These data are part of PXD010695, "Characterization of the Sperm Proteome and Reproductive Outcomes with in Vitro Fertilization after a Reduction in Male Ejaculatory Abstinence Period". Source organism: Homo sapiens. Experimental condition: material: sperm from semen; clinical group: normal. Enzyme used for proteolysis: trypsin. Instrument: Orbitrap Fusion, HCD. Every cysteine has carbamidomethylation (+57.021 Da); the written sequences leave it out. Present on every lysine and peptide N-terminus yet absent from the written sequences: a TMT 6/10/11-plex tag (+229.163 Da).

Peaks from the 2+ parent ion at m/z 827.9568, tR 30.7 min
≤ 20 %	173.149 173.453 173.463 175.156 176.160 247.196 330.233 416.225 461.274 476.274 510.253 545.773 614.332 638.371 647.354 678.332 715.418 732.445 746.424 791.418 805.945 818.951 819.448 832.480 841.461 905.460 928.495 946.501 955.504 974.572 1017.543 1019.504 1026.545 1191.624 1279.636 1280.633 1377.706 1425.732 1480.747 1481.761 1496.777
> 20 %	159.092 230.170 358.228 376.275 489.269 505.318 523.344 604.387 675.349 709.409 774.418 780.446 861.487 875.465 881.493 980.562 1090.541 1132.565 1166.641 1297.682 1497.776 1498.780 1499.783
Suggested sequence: QMWVTAADFK
Estimated confidence: 0.99
Modified residues: only the fixed ones
Calculated mass: 1653.8954 Da
Matched intensity: 63%
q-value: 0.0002
From protein: Actin-related protein T2 (ACTRT2, Q8TDY3)
Residues: 356-365
Taxon: Homo sapiens
Fragment ions: y2 523.344, tag ion 230.170, b1 358.228, y6 881.493, b2 489.269, b3 675.349, y1 376.275, b8 1132.565, b4 774.418, y7 980.562, y8 1166.641, y9 1297.682, y5 780.446, y4 709.409, b5 875.465, immonium W 159.092, a1 330.233, a3 647.354, y3 638.371, b6 946.501, p-NH3 2+ 819.448, a2 461.274, b7 1017.543, a4 746.424, b9 isotope 1280.633, b9 1279.636, p-H2O 2+ 818.951, b6-H2O 928.495